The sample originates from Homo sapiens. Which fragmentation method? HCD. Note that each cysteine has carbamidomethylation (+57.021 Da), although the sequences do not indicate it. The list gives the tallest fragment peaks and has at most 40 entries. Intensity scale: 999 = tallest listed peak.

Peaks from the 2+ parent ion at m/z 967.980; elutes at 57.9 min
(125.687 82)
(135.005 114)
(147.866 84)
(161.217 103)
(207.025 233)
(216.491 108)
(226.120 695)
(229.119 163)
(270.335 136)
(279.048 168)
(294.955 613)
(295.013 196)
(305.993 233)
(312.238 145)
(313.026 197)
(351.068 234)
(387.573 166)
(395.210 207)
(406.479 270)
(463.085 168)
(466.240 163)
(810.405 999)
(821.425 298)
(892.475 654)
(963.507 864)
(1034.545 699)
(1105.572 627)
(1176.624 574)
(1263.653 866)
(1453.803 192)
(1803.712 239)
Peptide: N(+0.98)ISPQMSAAAAAAAAAAAYGR, firm, 99%
Modifications: deamidation on N1
Theoretical neutral mass: 1933.9316 Da
Intensity explained: 65%
Cleavages seen: 11 of 20
Protein match: Transducin-like enhancer protein 4 (TLE4, Q04727)
Position in protein: 398-418
Measured neutral mass: 1933.945 Da
Residues the ladder does not order: N1-I2, P4-M6, Y19-R21
Fragment matches:
y3 395.210
y4 466.240
y9 821.425
y10 892.475
y11 963.507
y12 1034.545
y13 1105.572
y14 1176.624
y15 1263.653
y18^2 810.405
b2 229.119
int PQ 226.120